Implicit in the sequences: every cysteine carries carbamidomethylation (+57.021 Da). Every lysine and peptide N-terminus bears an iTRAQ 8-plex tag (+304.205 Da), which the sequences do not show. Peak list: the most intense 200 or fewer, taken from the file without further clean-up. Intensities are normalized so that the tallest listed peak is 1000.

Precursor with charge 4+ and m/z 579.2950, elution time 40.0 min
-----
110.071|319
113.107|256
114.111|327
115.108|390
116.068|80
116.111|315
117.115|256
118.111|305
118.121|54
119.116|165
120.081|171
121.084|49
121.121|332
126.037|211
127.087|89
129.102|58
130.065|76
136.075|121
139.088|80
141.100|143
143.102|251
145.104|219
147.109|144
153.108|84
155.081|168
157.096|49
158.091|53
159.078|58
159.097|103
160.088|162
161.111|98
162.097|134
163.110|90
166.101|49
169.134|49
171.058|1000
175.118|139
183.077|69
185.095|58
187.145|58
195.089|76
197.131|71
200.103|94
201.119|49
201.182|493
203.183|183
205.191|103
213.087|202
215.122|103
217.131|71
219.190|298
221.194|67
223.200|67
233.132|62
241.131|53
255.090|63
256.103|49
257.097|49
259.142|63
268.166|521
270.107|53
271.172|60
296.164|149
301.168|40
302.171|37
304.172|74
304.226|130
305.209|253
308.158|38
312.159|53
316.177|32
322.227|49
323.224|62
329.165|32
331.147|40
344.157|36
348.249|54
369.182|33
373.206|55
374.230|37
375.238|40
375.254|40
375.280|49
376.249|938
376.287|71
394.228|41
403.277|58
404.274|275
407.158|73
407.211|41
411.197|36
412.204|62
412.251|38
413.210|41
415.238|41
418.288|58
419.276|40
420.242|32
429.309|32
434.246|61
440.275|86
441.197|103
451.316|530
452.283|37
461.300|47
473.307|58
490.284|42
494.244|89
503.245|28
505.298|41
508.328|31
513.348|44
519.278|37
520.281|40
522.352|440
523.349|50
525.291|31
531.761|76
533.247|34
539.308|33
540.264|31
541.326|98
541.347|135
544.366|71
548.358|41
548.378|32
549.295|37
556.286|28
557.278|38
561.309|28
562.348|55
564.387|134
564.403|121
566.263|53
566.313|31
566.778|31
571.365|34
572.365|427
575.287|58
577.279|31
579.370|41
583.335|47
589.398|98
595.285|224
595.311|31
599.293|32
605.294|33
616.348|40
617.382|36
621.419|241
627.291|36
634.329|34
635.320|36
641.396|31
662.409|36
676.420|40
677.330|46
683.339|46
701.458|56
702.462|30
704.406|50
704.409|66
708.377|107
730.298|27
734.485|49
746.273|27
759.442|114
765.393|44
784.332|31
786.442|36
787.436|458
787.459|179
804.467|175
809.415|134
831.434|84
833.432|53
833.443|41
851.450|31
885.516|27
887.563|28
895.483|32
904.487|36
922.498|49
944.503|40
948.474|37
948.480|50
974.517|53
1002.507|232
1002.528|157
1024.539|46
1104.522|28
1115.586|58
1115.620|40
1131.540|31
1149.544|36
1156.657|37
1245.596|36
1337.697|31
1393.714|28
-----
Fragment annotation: 175.118 = y1 | 407.211 = y3 | 494.244 = y4 | 595.285 = y5 | 708.377 = y6 | 809.415 = y7 | 922.498 = y8 | 404.274 = b1 | 541.347 = b2 | 271.172 = b2(2+) | 704.406 = b3 | 833.432 = b4 | 1245.596 = b8 | 158.091 = y1-NH3 | 259.142 = y2-NH3 | 577.279 = y5-H2O | 904.487 = y8-H2O | 1131.540 = b7-NH3 | 566.263 = b7-NH3(2+) | 851.450 = b12-H2O(2+) | 376.287 = a1 | 513.348 = a2 | 676.420 = a3 | 110.071 = imm. H | 136.075 = imm. Y | 305.209 = intact tag | 113.107 = tag reporter | 114.111 = tag reporter | 115.108 = tag reporter | 116.111 = tag reporter | 117.115 = tag reporter | 118.111 = tag reporter | 118.121 = tag reporter | 119.116 = tag reporter | 121.121 = tag reporter
Match: VHYENNSPFLTITSMTR
Chance of being right: 0.90
Other possibilities: none
Intensity explained: 24% | Cleavages seen: 12 of 16 | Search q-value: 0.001 | Protein match: Dolichyl-diphosphooligosaccharide--protein glycosyltransferase subunit 1 (Rpn1, Q91YQ5) | Protein's organism: Mus musculus | Observed mass: 2313.151 Da | Order not shown by the fragments: N5-P8, M15-T16

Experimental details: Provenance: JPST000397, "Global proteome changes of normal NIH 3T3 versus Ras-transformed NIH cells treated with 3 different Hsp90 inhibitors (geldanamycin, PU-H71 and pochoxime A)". The sample under study is from Mus musculus. Sample conditions: material: cultured fibroblast cells; time: 24 h treatment; medium: DMEM with 10% fetal bovine serum; mixed in run: normal NIH-3T3 and Ras-transformed NIH-3T3 cells treated with vehicle (DMSO), geldanamycin, PU-H71 or pochoxime A. Protease used: trypsin. Spectra from TripleTOF 5600.